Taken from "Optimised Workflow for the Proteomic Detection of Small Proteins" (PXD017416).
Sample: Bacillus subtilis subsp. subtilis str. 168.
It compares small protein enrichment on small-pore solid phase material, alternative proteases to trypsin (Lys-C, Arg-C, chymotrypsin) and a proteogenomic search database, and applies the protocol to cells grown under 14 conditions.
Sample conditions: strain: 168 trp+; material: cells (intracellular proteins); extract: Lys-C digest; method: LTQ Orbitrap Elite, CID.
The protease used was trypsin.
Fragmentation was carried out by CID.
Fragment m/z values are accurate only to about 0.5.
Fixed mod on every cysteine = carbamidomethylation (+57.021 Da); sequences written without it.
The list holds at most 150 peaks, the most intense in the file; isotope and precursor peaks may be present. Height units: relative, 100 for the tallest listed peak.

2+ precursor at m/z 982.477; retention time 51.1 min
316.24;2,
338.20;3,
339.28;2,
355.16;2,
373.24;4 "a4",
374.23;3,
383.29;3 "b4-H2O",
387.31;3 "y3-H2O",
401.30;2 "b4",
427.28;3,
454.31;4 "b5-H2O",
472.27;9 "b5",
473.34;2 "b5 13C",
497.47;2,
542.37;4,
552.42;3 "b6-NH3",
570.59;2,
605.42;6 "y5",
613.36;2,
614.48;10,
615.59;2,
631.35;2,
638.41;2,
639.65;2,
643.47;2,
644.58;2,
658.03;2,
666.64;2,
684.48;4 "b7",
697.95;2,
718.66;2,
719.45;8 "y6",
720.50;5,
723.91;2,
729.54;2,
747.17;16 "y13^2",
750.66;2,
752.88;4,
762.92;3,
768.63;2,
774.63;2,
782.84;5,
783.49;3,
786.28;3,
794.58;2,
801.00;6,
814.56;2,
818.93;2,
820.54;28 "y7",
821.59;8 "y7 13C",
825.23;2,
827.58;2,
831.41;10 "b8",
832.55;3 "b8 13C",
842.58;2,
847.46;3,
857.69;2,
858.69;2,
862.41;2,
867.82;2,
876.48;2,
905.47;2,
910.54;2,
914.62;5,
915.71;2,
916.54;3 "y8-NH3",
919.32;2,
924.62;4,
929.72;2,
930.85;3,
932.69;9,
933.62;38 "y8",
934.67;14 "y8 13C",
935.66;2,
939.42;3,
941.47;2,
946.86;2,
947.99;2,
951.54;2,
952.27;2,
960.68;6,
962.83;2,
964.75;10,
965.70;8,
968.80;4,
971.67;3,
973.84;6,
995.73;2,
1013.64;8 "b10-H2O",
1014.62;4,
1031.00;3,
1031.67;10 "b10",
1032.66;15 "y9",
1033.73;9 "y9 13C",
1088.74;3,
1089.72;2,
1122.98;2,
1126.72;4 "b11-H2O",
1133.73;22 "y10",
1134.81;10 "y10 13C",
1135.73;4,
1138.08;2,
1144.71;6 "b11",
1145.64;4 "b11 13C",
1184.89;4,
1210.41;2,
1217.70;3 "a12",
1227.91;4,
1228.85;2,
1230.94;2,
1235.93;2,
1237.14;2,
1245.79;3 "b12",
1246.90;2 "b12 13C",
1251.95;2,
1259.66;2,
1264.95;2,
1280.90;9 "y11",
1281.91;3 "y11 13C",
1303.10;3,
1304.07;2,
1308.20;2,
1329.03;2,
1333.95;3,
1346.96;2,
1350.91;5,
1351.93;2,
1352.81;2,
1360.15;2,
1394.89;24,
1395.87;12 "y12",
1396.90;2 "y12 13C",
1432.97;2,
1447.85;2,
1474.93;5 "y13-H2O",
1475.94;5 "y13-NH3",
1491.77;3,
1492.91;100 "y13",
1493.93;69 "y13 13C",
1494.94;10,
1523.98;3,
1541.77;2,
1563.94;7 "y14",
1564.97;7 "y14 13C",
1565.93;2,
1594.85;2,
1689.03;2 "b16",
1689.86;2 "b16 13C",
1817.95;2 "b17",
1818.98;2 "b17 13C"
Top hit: VGDQ[Deamidated]APDFTVLTNSLEEK, probability 95%
Formula: C85H134N20O33
Calculated mass: 1962.9422 Da
Explained intensity: 61%
Cleavages seen: 12 of 17
Protein: Thiol peroxidase (tpx, P80864)
Position in protein: 20-37
Organism: Bacillus subtilis
Neutral mass: 1962.939 Da
Residues the ladder does not order: V1-Q4, S14-E16